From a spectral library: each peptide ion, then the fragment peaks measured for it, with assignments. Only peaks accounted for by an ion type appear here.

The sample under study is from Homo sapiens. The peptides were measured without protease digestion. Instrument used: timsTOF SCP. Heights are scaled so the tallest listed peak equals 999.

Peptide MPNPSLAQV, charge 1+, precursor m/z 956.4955
317.182	91	y3
369.215	134	internal-PSLA
400.221	109	internal-SLAQ
430.267	84	y4
440.198	245	b4
509.220	156	b5-H2O
509.273	263	internal-PNPSL
517.297	119	y5
527.230	199	b5
580.312	208	internal-PNPSLA
612.317	348	a6
614.346	973	y6
622.301	590	b6-H2O
640.314	809	b6
683.348	171	a7
694.318	79	b7-NH3
711.352	999	b7
728.395	387	y7
822.387	108	b8-NH3
825.445	184	y8
839.407	212	b8
Assignment confidence: 99%

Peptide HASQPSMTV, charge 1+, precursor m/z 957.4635
396.201	142	a4
406.185	146	b4-H2O
417.183	102	internal-PSMT
424.196	999	b4
516.246	85	y5-H2O
521.243	98	b5
534.262	534	y5
608.280	133	b6
644.308	170	y6-H2O
662.312	112	y6
721.289	122	b7-H2O
739.321	380	b7
749.343	93	y7
820.394	188	y8
822.357	165	b8-H2O
840.373	124	b8
939.442	511	p-H2O
Assignment confidence: 99%

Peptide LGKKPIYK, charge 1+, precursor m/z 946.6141
310.180	172	y2
314.225	11	internal-GKK
339.243	30	internal-KPI
374.214	25	internal-PIY
409.297	48	b4-H2O
423.263	28	y3
427.303	121	b4
502.303	32	y4-H2O
520.316	999	y4
524.355	29	b5
609.447	14	a6
637.439	179	b6
648.408	90	y5
772.507	45	a7
776.514	34	y6
782.499	29	b7-H2O
800.508	293	b7
833.514	16	y7
929.597	36	p-NH3
Assignment confidence: 99%

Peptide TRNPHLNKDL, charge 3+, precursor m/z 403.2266
247.127	16	y2
258.155	19	b2
344.206	23	a3
358.176	38	internal-NKD
372.204	215	b3
375.230	34	y3
397.553	32	p-NH3+++
451.236	18	b4-H2O
452.231	26	b4-NH3
469.255	132	b4
471.257	88	y4-H2O
472.759	86	b8-NH3++
473.268	22	b8-NH3++ isotope
489.267	121	y4
529.780	27	b9-H2O++
578.313	327	a5
584.338	22	y5-H2O
589.285	21	b5-NH3
602.352	192	y5
606.311	357	b5
691.403	59	a6
719.397	299	b6
739.414	36	y6
833.442	180	b7
836.466	48	y7
961.536	258	b8
1059.546	197	b9-NH3
1076.566	624	b9
1207.665	999	p
Assignment confidence: 99%

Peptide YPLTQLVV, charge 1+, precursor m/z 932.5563
261.125	50	b2
294.184	71	internal-PLT-H2O
312.193	138	internal-PLT
330.234	79	y3
343.194	208	internal-LTQ
374.209	215	b3
440.250	329	internal-PLTQ
457.257	224	b4-H2O
475.258	477	b4
553.342	406	internal-PLTQL
559.333	244	y5
575.327	82	a5
585.299	274	b5-H2O
586.312	74	b5-H2O isotope
603.314	653	b5
652.412	313	internal-PLTQLV
688.402	495	a6
698.389	293	b6-H2O
716.402	999	b6
769.479	188	y7
797.440	202	b7-H2O
815.466	448	b7
914.532	139	p-H2O
Assignment confidence: 99%